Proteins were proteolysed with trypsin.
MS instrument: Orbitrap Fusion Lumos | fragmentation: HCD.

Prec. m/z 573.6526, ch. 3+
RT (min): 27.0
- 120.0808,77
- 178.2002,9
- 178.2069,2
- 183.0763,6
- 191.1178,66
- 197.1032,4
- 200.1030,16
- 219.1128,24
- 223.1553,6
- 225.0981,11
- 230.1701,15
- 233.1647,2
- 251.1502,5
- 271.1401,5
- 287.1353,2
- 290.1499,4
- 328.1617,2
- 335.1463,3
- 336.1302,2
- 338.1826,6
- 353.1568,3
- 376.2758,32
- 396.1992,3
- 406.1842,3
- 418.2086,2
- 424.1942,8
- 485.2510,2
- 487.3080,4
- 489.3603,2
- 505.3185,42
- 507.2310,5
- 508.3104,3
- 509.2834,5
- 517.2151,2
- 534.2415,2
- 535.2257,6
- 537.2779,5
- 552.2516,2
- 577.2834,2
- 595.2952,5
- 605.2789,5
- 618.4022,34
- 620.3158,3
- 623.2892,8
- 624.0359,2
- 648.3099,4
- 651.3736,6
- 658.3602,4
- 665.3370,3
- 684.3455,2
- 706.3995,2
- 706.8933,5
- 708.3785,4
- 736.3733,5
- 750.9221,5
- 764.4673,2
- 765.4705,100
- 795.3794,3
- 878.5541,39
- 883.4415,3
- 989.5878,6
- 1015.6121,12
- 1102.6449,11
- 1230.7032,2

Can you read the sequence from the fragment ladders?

With a charge of 3+, the precursor at m/z 573.6526 amounts to 1717.936 Da as a neutral molecule.

From the C-terminus, the y series, with water plus one proton (19.018) as its origin:
y1 376.2758: +357.2580 = K(+229.16)
y2 505.3185: +129.0427 = E
y3 618.4022: +113.0837 = L/I
y4 765.4705: +147.0683 = F
y5 878.5541: +113.0836 = L/I
y6 1015.6121: +137.0580 = H
y7 1102.6449: +87.0328 = S
y8 1230.7032: +128.0583 = Q
Subtracting the last y ion from MH+: 488.24 = a gap of unknown composition

b series, N-terminal residue first, counted from a proton (1.007):
b2 219.1128: +218.1055 = a gap (could be A + F, in either order)
b3 290.1499: +71.0371 = A
b4 418.2086: +128.0587 = Q

Given the precursor mass, the b ion at 418.2086 and the y ion at 1230.7032 break bonds that are 71.04 apart: A

Partial sequence: <218.1055>AQAQSHLFLEK(tmt). L is written for L/I.

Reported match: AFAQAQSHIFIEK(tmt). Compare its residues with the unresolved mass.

The gap of 218.1055 is AF, calculated 218.106.
Whole peptide: calculated 1717.935 Da, measured 1717.936.

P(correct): 99%
Peak labels:
immonium F	120.0808
a2	191.1178
int SH-CO	197.1032
int AQ	200.1030
b2	219.1128
int HI-CO	223.1553
int SH	225.0981
tag ion	230.1701
int HI	251.1502
int AQA	271.1401
int AQS	287.1353
b3	290.1499
int QAQ	328.1617
int QSH-H2O	335.1463
int SHI	338.1826
int QSH	353.1568
y1	376.2758
b4	418.2086
int AQSH	424.1942
int SHIF	485.2510
y2-H2O	487.3080
y2	505.3185
y6^2	508.3104
y3	618.4022
y9^2	651.3736
y10-H2O^2	706.3995
y10-NH3^2	706.8933
y11^2	750.9221
y4	765.4705
y5	878.5541
y6	1015.6121
y7	1102.6449
y8	1230.7032